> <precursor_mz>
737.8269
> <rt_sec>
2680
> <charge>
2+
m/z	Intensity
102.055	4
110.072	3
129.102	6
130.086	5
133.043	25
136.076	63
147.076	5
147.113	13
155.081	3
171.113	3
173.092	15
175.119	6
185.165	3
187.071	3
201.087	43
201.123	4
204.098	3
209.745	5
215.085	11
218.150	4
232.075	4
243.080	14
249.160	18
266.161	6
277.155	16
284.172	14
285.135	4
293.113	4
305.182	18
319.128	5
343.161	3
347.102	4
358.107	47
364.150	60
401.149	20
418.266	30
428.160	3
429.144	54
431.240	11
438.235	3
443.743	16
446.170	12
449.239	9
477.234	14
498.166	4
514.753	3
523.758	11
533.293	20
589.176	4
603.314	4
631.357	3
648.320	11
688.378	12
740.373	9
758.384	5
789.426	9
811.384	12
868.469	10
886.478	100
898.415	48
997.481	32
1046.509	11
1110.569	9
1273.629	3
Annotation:
147.113,y1 +K
284.172,y2 +H
431.240,y3 +F
631.357,y5 +SI
688.378,y6 +G
789.426,y7 +T
886.478,y8 +P
443.743,y8++
1046.509,y9 +C[Carbamidomethyl]
523.758,y9++
243.080,b2 +C[Pyro-carbamidomethyl]V
358.107,b3 +D
429.144,b4 +A
589.176,b5 +C[Carbamidomethyl]
129.102,y1-H2O
130.086,y1-NH3
266.161,y2-H2O
868.469,y8-H2O
514.753,y9-H2O++
215.085,a2
401.149,a4
343.161,int. PTGS
347.102,int. DAC[Carbamidomethyl]
446.170,int. VDAC[Carbamidomethyl]
603.314,int. PTGSIF
110.072,immonium H
133.043,immonium C(cam)
Putative peptide: C[Pyro-carbamidomethyl]VDAC[Carbamidomethyl]PTGSIFHK, probability 75%

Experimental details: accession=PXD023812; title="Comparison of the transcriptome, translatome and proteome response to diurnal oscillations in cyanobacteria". This one is from Synechocystis sp. PCC 6803 substr. GT-I. Sample conditions: strain: PCC 6803 substrain GT-I; material: cells; medium: BG-11; setting: turbidostat photobioreactor, artificial day-night light regime, 7% CO2. The protease used was trypsin. Measured on Q Exactive HF (HCD).